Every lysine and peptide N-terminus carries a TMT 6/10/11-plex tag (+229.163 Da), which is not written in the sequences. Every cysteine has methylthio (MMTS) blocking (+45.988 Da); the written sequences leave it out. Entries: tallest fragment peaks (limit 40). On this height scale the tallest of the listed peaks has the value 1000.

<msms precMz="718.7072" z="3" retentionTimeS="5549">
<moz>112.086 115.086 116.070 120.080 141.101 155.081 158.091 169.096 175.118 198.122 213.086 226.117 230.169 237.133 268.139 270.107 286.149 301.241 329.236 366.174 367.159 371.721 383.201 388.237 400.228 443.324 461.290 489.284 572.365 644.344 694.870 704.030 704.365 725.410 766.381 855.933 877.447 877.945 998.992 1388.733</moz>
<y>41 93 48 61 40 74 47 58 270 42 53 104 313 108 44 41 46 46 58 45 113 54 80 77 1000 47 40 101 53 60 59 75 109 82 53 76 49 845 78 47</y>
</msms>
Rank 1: GTTPRPAFTETPGPDPQR, fairly high, 90%
Elemental formula: C91[13C]4H149N26[15N]O30 | Monoisotopic mass: 2153.1068 Da | Error: -3.3 ppm | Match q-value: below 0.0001 | Organism: Rattus norvegicus | Residues whose order the peaks leave open: G1-T2, P4-R5, P6-E10, P12-D15, P16-Q17
Peaks accounted for: 112.086 = Imm-R-NH3, 120.080 = Imm-F, 141.101 = internal PA-CO, 155.081 = internal PG, 158.091 = y1-NH3, 169.096 = internal PA, 175.118 = y1, 198.122 = internal PQ-CO, 213.086 = internal PD, 226.117 = internal PQ, 230.169 = whole tag, 270.107 = internal GPD, 286.149 = y2-NH3, 367.159 = internal PGPD, 371.721 = b5^2, 383.201 = y3-NH3, 388.237 = b2, 400.228 = y3, 461.290 = a3, 489.284 = b3, 644.344 = b10^2, 694.870 = b11^2, 725.410 = b5-NH3, 766.381 = y7, 877.945 = b15^2, 1388.733 = b11

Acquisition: Species listed for the study: Mus musculus and Rattus norvegicus. Proteins digested with trypsin, TMT 10-plex labelled, pooled, high-pH RP fractionated; biotinylated (formerly S-nitrosated) peptides enriched by avidin affinity; nano-LC C18 on Orbitrap, data-dependent CID MS/MS. The digestion used trypsin. These spectra were measured on Q Exactive HF.